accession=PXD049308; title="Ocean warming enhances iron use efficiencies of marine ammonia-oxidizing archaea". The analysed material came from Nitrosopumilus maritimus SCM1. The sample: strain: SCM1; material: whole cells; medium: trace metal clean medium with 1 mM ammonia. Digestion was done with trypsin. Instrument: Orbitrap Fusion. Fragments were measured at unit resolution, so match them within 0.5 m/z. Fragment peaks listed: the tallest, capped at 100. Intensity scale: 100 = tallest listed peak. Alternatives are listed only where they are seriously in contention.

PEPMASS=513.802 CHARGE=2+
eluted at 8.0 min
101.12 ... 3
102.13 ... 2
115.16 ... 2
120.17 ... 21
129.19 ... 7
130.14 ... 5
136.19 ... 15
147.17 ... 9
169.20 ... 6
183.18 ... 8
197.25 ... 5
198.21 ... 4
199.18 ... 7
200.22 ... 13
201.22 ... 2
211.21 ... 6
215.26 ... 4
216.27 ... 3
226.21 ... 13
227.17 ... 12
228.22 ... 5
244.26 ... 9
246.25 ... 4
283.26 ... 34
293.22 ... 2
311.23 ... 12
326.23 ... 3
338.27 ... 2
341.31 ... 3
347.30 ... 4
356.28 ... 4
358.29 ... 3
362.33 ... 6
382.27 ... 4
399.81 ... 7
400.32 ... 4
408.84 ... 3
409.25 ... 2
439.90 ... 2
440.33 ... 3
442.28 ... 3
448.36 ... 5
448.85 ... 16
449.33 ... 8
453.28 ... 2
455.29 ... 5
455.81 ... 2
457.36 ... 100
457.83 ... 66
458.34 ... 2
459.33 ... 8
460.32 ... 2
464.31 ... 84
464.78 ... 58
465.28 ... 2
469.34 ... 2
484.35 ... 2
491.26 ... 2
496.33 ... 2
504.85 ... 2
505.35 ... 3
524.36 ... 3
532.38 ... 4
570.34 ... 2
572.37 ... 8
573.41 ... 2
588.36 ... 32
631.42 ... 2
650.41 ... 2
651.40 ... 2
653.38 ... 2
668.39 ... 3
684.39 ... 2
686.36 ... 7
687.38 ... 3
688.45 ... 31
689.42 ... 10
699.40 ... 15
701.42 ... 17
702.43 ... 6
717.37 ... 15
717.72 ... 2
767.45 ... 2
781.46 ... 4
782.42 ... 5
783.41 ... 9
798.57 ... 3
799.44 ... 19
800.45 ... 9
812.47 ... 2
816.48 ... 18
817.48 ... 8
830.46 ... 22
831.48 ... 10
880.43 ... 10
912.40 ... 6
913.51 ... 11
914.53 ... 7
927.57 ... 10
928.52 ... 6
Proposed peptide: IPQGVNATVK
Assignment confidence: secure, 99%
Elemental formula: C45H79N13O14
Calculated monoisotopic mass: 1025.5869 Da
Cleavages seen: 7 of 9
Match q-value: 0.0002
Species: Nitrosopumilus maritimus
Neutral mass: 1025.589 Da
Residues whose order the peaks leave open: G4-V5, N6-A7
Fragment annotation: 147.17: y1 | 246.25: y2 | 347.30: y3 | 532.38: y5 | 688.45: y7 | 816.48: y8 | 913.51: y9 | 457.36: y9++ | 211.21: b2 | 781.46: b8 | 880.43: b9 | 799.44: y8-NH3 | 183.18: a2 | 311.23: a3 | 689.42: y7 iso1 | 800.45: y8-NH3 iso1 | 817.48: y8 iso1 | 914.53: y9 iso1